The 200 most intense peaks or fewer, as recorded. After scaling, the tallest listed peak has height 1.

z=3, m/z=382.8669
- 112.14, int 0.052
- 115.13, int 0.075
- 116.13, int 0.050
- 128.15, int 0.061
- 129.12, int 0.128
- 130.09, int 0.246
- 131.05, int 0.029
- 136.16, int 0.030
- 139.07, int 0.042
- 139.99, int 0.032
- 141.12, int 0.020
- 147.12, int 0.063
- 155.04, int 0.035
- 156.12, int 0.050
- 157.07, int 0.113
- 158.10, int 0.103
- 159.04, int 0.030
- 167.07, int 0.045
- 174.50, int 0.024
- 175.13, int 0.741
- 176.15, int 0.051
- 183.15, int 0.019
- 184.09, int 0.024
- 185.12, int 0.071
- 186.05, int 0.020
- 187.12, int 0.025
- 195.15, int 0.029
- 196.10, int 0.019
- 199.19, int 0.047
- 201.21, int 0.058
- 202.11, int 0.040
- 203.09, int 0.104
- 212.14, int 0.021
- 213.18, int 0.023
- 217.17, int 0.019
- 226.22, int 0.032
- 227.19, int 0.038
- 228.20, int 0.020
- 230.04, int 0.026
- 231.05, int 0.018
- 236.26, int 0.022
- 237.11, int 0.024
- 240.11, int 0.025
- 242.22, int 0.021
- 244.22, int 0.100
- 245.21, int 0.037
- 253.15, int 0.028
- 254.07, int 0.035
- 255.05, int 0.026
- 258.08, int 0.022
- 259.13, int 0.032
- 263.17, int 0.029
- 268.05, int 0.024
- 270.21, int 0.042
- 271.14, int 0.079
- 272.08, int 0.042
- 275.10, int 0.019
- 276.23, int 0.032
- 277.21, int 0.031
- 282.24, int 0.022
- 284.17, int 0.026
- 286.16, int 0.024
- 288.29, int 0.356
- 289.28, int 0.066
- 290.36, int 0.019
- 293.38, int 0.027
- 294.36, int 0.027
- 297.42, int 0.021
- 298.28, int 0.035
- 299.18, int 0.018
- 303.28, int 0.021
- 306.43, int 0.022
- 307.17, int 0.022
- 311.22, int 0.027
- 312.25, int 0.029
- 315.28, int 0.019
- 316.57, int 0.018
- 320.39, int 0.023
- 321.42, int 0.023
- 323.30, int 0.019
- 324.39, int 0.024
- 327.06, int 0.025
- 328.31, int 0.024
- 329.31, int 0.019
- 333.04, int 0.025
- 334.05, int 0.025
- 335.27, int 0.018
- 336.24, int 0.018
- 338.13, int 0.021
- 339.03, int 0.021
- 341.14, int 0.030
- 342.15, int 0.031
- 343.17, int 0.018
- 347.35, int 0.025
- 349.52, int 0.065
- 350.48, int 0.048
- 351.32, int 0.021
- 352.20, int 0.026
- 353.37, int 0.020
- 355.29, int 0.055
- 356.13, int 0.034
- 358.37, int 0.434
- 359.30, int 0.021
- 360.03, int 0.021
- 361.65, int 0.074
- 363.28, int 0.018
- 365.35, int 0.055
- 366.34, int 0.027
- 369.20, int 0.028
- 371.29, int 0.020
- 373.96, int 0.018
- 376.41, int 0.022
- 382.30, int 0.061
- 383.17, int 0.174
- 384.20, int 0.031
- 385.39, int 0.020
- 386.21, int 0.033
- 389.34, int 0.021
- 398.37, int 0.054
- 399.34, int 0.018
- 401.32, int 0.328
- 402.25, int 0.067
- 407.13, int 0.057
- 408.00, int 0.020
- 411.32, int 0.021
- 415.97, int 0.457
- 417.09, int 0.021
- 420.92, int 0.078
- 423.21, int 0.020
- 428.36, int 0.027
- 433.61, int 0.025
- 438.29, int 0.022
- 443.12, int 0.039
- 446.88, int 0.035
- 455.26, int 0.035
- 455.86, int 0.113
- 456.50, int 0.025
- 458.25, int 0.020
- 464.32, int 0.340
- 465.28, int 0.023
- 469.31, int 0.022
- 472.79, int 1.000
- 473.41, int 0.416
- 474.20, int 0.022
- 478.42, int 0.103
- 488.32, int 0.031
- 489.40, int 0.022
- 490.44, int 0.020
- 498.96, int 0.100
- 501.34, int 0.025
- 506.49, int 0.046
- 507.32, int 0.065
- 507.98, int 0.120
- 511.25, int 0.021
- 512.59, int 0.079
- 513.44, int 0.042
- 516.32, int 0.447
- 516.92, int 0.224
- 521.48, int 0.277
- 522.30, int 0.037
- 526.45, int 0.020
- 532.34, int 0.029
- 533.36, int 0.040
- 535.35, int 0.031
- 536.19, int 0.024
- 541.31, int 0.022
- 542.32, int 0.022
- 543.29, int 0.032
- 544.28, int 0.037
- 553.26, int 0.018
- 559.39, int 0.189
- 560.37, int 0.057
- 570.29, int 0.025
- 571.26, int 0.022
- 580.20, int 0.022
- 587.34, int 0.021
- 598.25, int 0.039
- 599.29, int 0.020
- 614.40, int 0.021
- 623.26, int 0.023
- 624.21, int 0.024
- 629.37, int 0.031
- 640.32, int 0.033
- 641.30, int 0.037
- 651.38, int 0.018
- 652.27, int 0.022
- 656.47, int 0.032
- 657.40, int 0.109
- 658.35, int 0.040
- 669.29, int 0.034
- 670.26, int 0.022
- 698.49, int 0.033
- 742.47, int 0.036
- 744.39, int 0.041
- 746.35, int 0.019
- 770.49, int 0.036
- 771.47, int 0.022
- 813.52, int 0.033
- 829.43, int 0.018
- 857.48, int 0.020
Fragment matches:
157.07 y1-H2O
175.13 y1
203.09 b2
288.29 y2
358.37 y6^2+
401.32 y3
402.25 y3 iso1
415.97 y7^2+
472.79 y8^2+
516.32 y9^2+
559.39 y5
560.37 y5 iso1
746.35 b7
Suggested sequence: DSNDRSALIR (99%)
Modifications: none; Elemental formula: C45H79N17O18; Monoisotopic mass: 1145.5789 Da; Precursor mass error: -0.0 ppm; Matched intensity: 35%; Bonds covered: 8 of 9; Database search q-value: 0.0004; Protein match: Kelch repeat-containing protein (Ccel_1097, B8HZV6); Position in protein: 748-757; Taxon: Ruminiclostridium cellulolyticum; Order not fixed by the main ion series: S6-A7

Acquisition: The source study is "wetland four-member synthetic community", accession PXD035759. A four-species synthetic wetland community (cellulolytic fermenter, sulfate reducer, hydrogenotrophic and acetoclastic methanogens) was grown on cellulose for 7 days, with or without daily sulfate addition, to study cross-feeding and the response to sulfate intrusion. The sample: organism: Ruminiclostridium cellulolyticum + Desulfovibrio vulgaris + Methanospirillum hungatei + Methanosaeta concilii; strain: H10 + Hildenborough + JF-1 + GP6; material: cells (quad-culture cell pellet); medium: modified VM medium with 10 g/L cellulose. Proteins were digested with trypsin. Acquisition details: instrument LTQ Orbitrap Elite, fragmentation HCD. The fragment scans are low resolution (about ±0.5 m/z).